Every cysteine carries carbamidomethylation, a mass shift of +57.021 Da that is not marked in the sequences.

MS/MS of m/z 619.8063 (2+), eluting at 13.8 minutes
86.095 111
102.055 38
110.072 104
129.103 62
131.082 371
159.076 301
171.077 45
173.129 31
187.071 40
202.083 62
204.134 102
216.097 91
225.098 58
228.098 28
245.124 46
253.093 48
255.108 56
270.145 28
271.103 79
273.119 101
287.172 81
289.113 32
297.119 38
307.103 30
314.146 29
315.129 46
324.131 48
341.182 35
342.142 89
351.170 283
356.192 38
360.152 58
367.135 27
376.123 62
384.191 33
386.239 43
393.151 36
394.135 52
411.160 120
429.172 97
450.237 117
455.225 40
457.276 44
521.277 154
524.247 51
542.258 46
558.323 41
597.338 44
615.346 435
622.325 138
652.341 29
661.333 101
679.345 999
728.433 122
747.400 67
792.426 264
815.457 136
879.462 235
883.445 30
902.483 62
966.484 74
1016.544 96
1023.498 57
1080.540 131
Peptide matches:
  SAGGSSIGTAVM(ox)GK (99%)
Modified residues: oxidation on M12; Monoisotopic mass: 1237.5973 Da; Mass error: +0.6 ppm; Intensity explained: 76%; Bonds covered: 11 of 13; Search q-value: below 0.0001; Protein match: Arf-GAP domain-containing protein (SMACR_04786, A0A8S9A0T4); Observed mass: 1237.598 Da; Order not shown by the fragments: S1-A2, G13-K14
Explained peaks:
86.095  L/I immonium
129.103  y1-H2O
131.082  a2
159.076  b2
202.083  int(GGS)
204.134  y2
216.097  b3
245.124  a4
255.108  b4-H2O
273.119  b4
287.172  y3-CH4SO
289.113  int(GGSS)
342.142  b5-H2O
351.170  y3
360.152  b5
386.239  y4-CH4SO
429.172  b6-H2O
450.237  y4
457.276  y5-CH4SO
521.277  y5
542.258  b7-H2O
558.323  y6-CH4SO
615.346  y7-CH4SO
622.325  y6
661.333  y7-H2O
679.345  y7
728.433  y8-CH4SO
792.426  y8
815.457  y9-CH4SO
879.462  y9
966.484  y10
1080.540  y12

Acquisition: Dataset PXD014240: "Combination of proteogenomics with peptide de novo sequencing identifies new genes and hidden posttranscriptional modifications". Sample source (organism): Sordaria macrospora. Experimental condition: strain: R19027 (wild type); genotype: wild type; genome: PRJNA391581; material: mycelium; time: 7 days; medium: BMM liquid medium; method: trypsin digestion, pH 8. The protein sample was treated with trypsin for digestion.